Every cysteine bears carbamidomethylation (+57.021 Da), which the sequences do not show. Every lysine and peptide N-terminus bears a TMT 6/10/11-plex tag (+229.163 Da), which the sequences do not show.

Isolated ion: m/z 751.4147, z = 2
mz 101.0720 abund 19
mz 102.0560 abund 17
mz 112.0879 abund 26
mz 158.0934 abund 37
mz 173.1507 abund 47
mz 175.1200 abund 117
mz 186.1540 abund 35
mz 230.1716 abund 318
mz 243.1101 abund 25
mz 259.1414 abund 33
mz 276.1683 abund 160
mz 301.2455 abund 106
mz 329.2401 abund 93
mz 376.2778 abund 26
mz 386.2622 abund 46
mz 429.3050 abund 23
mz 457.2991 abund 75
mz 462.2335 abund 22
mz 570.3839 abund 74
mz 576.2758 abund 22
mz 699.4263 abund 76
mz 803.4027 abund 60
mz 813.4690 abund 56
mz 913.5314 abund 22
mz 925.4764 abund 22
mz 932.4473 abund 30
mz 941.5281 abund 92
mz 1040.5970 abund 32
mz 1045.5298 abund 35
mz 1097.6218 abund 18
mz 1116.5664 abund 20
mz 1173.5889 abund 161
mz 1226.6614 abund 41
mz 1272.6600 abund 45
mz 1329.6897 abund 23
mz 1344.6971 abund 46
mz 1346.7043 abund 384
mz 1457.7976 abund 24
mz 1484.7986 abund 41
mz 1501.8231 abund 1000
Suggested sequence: VGALENQVGETR, almost certain
PTMs: only the fixed ones; Molecular formula: C60[13C]4H109N18[15N]O22; Monoisotopic mass: 1500.8099 Da; Mass error: +3.3 ppm; Backbone bonds with an ion: 11 of 11; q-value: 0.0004; Source protein: Fused uroporphyrinogen-III synthase HemD/membrane protein HemX (hemXD, Q0K7M6); Location: 437-448; Order not shown by the fragments: none
Fragment ions:
mz 101.0720 abund 19 = imm(Q)
mz 102.0560 abund 17 = imm(E)
mz 112.0879 abund 26 = imm(R-NH3)
mz 158.0934 abund 37 = y1-NH3
mz 173.1507 abund 47 = ?
mz 175.1200 abund 117 = y1
mz 186.1540 abund 35 = ?
mz 230.1716 abund 318 = tag ion
mz 243.1101 abund 25 = ?
mz 259.1414 abund 33 = y2-NH3
mz 276.1683 abund 160 = y2
mz 301.2455 abund 106 = a1
mz 329.2401 abund 93 = b1
mz 376.2778 abund 26 = ?
mz 386.2622 abund 46 = b2
mz 429.3050 abund 23 = a3
mz 457.2991 abund 75 = b3
mz 462.2335 abund 22 = y4
mz 570.3839 abund 74 = b4
mz 576.2758 abund 22 = ?
mz 699.4263 abund 76 = b5
mz 803.4027 abund 60 = y7
mz 813.4690 abund 56 = b6
mz 913.5314 abund 22 = a7
mz 925.4764 abund 22 = ?
mz 932.4473 abund 30 = y8
mz 941.5281 abund 92 = b7
mz 1040.5970 abund 32 = b8
mz 1045.5298 abund 35 = y9
mz 1097.6218 abund 18 = b9
mz 1116.5664 abund 20 = y10
mz 1173.5889 abund 161 = y11
mz 1226.6614 abund 41 = b10
mz 1272.6600 abund 45 = ?
mz 1329.6897 abund 23 = ?
mz 1344.6971 abund 46 = ?
mz 1346.7043 abund 384 = ?
mz 1457.7976 abund 24 = ?
mz 1484.7986 abund 41 = ?
mz 1501.8231 abund 1000 = prec

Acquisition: The sample originates from Cupriavidus necator H16. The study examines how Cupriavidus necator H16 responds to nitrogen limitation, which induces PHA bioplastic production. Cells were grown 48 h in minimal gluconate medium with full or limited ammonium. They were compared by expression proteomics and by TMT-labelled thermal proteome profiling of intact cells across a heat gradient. The sample: strain: H16; material: cells. Proteins were subjected to digestion with trypsin. The spectra were recorded on Q Exactive. The software merged each recognised isotope cluster into one peak at charge 1.